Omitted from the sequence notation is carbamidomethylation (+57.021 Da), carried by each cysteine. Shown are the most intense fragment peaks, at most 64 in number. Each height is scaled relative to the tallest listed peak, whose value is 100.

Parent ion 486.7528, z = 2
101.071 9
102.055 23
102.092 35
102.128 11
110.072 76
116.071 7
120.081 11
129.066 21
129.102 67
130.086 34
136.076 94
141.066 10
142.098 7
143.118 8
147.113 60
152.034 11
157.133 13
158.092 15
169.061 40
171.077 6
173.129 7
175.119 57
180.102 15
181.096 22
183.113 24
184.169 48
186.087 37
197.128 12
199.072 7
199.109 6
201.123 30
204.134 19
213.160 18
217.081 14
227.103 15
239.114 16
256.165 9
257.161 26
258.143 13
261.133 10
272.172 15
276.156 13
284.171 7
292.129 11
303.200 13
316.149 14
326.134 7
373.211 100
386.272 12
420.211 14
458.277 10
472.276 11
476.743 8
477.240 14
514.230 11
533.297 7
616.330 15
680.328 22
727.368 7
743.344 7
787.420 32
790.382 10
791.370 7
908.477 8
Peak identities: [(373.211, "y3"), (129.102, "y1-H2O"), (147.113, "y1"), (169.061, "b2-NH3"), (186.087, "b2"), (130.086, "y1-NH3"), (787.420, "y7"), (102.055, "immonium E"), (680.328, "b7-NH3"), (158.092, "a2"), (316.149, "SEV internal"), (258.143, "y2-H2O"), (276.156, "y2"), (472.276, "y4"), (101.071, "immonium Q")]
ID: GQSEVVPEK, near certain
Modified residues: none
Chemical formula: C41H69N11O16
Calculated monoisotopic mass: 971.4924 Da
Error: -1.4 ppm
Backbone bonds with an ion: 5 of 8
Protein's organism: Danio rerio
Observed mass: 971.491 Da
Residues whose order the peaks leave open: G1-Q2, S3-V5

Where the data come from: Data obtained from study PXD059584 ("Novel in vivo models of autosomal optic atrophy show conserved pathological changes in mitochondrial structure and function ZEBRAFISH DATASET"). Species of origin: Danio rerio. Conditions of this sample: material: larval heads. Proteins were cut into peptides with trypsin. The spectra were recorded on Q Exactive. Fragment m/z values are singly charged equivalents where a charge could be assigned, and as recorded otherwise.